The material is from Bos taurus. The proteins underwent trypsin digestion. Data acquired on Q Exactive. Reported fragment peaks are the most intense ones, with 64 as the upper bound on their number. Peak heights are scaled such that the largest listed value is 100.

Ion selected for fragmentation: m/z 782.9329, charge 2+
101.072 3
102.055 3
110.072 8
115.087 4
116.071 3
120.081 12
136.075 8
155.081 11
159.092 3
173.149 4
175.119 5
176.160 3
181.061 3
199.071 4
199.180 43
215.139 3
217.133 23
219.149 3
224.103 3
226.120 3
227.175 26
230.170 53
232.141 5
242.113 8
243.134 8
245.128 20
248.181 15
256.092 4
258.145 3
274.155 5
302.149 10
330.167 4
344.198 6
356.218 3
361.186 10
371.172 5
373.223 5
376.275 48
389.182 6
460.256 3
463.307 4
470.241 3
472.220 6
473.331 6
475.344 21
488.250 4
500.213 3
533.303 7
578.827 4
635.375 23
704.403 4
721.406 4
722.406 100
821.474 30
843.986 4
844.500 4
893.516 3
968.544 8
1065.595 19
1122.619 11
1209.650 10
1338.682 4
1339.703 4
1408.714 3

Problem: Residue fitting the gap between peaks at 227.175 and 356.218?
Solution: The interval measures 129.043 and matches glutamate (E), residue mass 129.043.

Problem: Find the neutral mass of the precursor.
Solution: It is 1563.851 Da, since (m/z − 1.00728) × 2 gives that value.

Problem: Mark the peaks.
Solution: 102.055 imm(E), 120.081 imm(F), 155.081 internal-GP, 199.180 a2, 215.139 internal-LE-CO, 217.133 internal-PF-CO, 224.103 internal-SGP-H2O, 227.175 b2, 230.170 tag ion, 242.113 internal-SGP, 243.134 internal-LE, 245.128 internal-PF, 302.149 internal-GPF, 330.167 internal-LES, 344.198 internal-PFV, 356.218 b3, 376.275 y1, 389.182 internal-SGPF, 475.344 y2, 533.303 y7++, 635.375 y3, 704.403 y4-H2O, 722.406 y4, 821.474 y5, 968.544 y6, 1065.595 y7, 1122.619 y8, 1209.650 y9, 1338.682 y10

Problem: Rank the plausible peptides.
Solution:
1) ILESGPFVSC(+57.02)VK(+229.16) [almost certain]